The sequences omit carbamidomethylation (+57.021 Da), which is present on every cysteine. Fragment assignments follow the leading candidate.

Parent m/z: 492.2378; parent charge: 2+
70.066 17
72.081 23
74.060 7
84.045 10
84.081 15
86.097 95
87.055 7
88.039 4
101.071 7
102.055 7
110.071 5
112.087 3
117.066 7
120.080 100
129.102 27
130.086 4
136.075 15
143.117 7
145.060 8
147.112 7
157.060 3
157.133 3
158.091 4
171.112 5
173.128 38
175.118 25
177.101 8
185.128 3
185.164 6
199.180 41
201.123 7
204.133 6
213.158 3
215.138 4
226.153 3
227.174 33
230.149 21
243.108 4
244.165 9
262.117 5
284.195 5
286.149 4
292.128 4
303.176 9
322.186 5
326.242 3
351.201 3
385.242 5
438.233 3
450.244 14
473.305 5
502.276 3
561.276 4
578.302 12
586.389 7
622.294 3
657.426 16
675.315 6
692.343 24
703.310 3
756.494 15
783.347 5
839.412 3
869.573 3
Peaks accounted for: 175.118 = y1, 303.176 = y2, 450.244 = y3, 578.302 = y4, 692.343 = y5, 839.412 = y6, 145.060 = b2, 292.128 = b3, 158.091 = y1-17, 286.149 = y2-17, 561.276 = y4-17, 675.315 = y5-17, 117.066 = a2, 84.045 = imm Q-17, 87.055 = imm N, 101.071 = imm Q, 112.087 = imm R-17, 120.080 = imm F
Assignment: SGFNQFQR
Posterior probability: 99%
Alternatives: none
Chemical formula: C43H62N14O13 | Monoisotopic mass: 982.4621 Da | Precursor error: -1.0 ppm | Backbone bonds with an ion: 6 of 7 | From protein: Cytochrome b5 heme-binding domain-containing protein (PTTT1_LOCUS47413, A0A8J9TLS5) | Protein positions: 315-322 | Protein's organism: Phaeodactylum tricornutum | Observed mass: 982.461 Da
Looks chimeric with: ILVAITKPK, charge 2, m/z 491.84; its peaks: 147.112 = y1, 227.174 = b2, 244.165 = y2, 326.242 = b3, 473.305 = y4, 586.389 = y5, 657.426 = y6, 756.494 = y7, 869.573 = y8

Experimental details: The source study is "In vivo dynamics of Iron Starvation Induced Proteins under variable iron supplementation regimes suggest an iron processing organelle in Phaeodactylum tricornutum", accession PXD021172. Organism(s): Phaeodactylum tricornutum. Experimental condition: material: cells. Proteins were proteolysed with trypsin. Which instrument? Q Exactive Plus.